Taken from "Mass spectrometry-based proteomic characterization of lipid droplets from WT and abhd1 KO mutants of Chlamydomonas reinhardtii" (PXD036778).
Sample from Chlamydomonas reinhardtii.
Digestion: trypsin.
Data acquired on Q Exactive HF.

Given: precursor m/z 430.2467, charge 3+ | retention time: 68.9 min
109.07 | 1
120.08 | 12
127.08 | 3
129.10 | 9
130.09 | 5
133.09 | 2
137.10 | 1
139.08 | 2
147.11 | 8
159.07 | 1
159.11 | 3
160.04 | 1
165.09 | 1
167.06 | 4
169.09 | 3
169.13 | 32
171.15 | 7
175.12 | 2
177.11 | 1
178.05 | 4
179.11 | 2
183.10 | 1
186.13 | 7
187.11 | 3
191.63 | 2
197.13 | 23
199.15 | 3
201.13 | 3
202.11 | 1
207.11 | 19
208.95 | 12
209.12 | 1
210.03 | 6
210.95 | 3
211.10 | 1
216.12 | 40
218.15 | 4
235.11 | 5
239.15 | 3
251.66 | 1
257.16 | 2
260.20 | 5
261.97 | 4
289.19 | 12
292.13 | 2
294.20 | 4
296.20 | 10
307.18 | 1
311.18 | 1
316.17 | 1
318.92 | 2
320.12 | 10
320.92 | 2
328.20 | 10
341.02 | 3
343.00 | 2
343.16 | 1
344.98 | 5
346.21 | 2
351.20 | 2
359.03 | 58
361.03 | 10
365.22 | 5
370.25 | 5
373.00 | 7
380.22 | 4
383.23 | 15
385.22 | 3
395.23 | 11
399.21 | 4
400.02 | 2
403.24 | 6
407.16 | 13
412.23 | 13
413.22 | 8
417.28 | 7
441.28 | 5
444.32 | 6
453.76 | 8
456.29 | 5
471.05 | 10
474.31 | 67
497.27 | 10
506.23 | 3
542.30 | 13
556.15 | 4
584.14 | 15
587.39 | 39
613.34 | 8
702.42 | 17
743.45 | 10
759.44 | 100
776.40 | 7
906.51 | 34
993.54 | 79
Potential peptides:
1. PVVSFGDIGKAAK (prob. 99%)
Modifications: none; Chemical formula: C59H97N15O17; Calculated mass: 1287.7187 Da; Bonds covered: 11 of 12; Organism: Chlamydomonas reinhardtii; Observed mass: 1287.718 Da; Order not shown by the fragments: P1-V2
Identified fragments: 120.08 -> imm F, 129.10 -> y(1)-18, 130.09 -> y(1)-17, 147.11 -> y(1), 159.11 -> int. VS-28, 169.13 -> a(2), 171.15 -> int. VV-28, 186.13 -> int. GK, 187.11 -> int. VS, 197.13 -> b(2), 199.15 -> int. VV, 207.11 -> int. SF-28, 218.15 -> y(2), 235.11 -> int. SF, 257.16 -> int. GKA, 289.19 -> y(3), 292.13 -> int. SFG, 294.20 -> y(6)^2+, 296.20 -> b(3), 320.12 -> int. FGD, 328.20 -> int. GKAA, 365.22 -> b(4)-18, 380.22 -> y(8)^2+, 383.23 -> b(4), 407.16 -> int. SFGD, 417.28 -> y(4), 453.76 -> y(9)^2+, 474.31 -> y(5), 497.27 -> y(10)^2+, 587.39 -> y(6), 702.42 -> y(7), 759.44 -> y(8), 906.51 -> y(9), 993.54 -> y(10)